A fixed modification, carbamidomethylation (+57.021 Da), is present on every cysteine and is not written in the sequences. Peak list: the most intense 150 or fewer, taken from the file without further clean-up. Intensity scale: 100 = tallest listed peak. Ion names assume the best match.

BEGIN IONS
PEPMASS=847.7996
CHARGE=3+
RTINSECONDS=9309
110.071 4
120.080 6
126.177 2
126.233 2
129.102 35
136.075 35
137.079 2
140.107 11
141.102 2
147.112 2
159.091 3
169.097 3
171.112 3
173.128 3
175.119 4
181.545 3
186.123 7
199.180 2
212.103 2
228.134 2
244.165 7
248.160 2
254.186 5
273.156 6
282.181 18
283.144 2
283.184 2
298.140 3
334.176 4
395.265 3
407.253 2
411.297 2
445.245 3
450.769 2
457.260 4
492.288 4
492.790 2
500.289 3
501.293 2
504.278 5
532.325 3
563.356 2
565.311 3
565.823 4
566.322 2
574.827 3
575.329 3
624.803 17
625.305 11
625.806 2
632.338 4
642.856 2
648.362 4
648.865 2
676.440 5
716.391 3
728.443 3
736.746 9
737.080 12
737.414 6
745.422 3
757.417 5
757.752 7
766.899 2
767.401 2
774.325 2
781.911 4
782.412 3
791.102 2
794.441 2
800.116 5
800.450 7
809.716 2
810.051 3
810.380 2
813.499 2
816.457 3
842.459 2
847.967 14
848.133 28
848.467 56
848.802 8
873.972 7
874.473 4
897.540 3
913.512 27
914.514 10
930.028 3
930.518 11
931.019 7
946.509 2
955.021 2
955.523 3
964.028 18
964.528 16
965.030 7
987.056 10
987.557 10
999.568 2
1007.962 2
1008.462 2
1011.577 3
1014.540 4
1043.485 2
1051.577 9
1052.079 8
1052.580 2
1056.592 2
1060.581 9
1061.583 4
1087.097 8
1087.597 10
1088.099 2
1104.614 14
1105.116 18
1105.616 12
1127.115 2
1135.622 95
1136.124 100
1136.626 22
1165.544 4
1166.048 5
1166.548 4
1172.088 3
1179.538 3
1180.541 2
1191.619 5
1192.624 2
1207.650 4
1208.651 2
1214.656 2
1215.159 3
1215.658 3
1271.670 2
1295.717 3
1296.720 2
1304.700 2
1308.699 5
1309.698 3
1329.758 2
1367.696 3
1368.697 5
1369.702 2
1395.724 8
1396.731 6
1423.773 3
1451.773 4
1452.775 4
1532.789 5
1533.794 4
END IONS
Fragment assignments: 147.112 -> y1 +K, 248.160 -> y2 +T, 504.278 -> y5 +GAQ, 632.338 -> y6 +Q, 745.422 -> y7 +L, 816.457 -> y8 +A, 913.512 -> y9 +P, 457.260 -> y9++, 1060.581 -> y10 +F, 1207.650 -> y11 +F, 1308.699 -> y12 +T, 1395.724 -> y13 +S, 1532.789 -> y14 +H, 766.899 -> y14++, 964.028 -> y18++, 1104.614 -> y20++ +PK(+56.03), 736.746 -> y20+++, 791.102 -> y21+++ +Y, 1214.656 -> y22++ +G, 171.112 -> b2 +IG, 334.176 -> b3 +Y, 129.102 -> y1-H2O, 955.021 -> y18-H2O++, 282.181 -> internal-PAL, 395.265 -> internal-PALL, 445.245 -> internal-YPK(+56.03), 532.325 -> internal-PALLH, 563.356 -> internal-PK(+56.03)PAL, 676.440 -> internal-PK(+56.03)PALL, 110.071 -> immonium H, 120.080 -> immonium F, 136.075 -> immonium Y, 137.079 -> immonium Y 13C, 283.184 -> internal-PAL 13C, 737.080 -> y20+++ 13C, 737.414 -> y20+++ 13C2, 767.401 -> y14++ 13C, 914.514 -> y9 13C, 955.523 -> y18-H2O++ 13C, 964.528 -> y18++ 13C, 965.030 -> y18++ 13C2, 1061.583 -> y10 13C, 1105.116 -> y20++ 13C, 1105.616 -> y20++ 13C2, 1208.651 -> y11 13C, 1215.159 -> y22++ 13C, 1215.658 -> y22++ 13C2, 1309.698 -> y12 13C, 1396.731 -> y13 13C, 1533.794 -> y14 13C
Proposed sequence: IGYPK(+56.03)PALLHSTFFPALQGAQTK
Certainty: 90%
Explained intensity: 35% | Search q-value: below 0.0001 | Protein: Tryptophan--tRNA ligase, cytoplasmic (WARS1, P23381)

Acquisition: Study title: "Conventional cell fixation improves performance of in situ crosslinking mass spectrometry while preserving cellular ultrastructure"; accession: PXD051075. The study's record names Escherichia coli and Homo sapiens. Sample conditions: strain: A549; material: cells; treatment: no fixation; dose: 1 mM labeling reagent; time: 30 min labeling; medium: Ham's F-12K with 10% FBS. Protein digestion was performed with trypsin. The fragmentation method was HCD, and the measurements were made on Orbitrap Eclipse.